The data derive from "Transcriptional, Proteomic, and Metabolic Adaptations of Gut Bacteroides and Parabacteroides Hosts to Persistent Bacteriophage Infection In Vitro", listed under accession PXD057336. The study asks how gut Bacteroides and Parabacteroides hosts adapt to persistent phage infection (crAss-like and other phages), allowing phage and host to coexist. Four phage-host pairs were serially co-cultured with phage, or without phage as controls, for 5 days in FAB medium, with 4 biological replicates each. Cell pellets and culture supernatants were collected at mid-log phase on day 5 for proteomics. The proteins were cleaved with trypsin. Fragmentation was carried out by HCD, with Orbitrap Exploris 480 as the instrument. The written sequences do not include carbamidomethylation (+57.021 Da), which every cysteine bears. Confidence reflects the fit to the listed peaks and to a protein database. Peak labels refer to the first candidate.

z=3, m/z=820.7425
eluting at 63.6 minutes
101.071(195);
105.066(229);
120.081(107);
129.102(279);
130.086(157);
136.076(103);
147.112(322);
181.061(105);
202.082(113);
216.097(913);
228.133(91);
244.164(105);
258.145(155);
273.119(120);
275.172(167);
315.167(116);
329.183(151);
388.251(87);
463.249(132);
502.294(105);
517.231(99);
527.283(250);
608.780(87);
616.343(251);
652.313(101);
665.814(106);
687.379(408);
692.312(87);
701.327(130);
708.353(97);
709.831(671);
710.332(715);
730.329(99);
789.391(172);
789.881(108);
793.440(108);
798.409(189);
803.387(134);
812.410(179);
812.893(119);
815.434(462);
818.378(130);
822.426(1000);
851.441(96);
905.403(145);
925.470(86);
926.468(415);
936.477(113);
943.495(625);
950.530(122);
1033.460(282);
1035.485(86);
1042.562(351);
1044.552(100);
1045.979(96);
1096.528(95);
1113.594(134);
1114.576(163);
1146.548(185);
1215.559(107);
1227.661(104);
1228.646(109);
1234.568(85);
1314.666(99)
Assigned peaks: b2 (216.10) | b13++ isotope (710.33) | b13++ (709.83) | y8 (943.50) | y7 (815.43) | y8-NH3 (926.47) | y6 (687.38) | y9 (1042.56) | y1 (147.11) | b9 (1033.46) | y1-H2O (129.10) | y5 (616.34) | imm. Q (101.07) | y7-NH3 (798.41) | b10 (1146.55) | y2 (275.17) | y1-NH3 (130.09) | y2-NH3 (258.15) | b3 (329.18) | b8 (905.40) | y10 (1113.59) | b13-NH3++ (701.33) | internal SNA (273.12) | internal LSN (315.17) | internal SN (202.08) | b11-H2O (1215.56) | y4 (502.29) | y11 (1227.66) | y12 (1314.67) | b9++ (517.23) | internal VQ (228.13) | b11-NH3++ (608.78) | y3 (388.25)
Ranking:
#1 SQLSDKDMQLSNAVQQANNLQK 99%
Chemical formula: C100H170N32O38S
Calculated mass: 2459.2075 Da
Bonds covered: 16 of 21
Observed mass: 2459.206 Da
Order not fixed by the main ion series: S1-Q2, S4-M8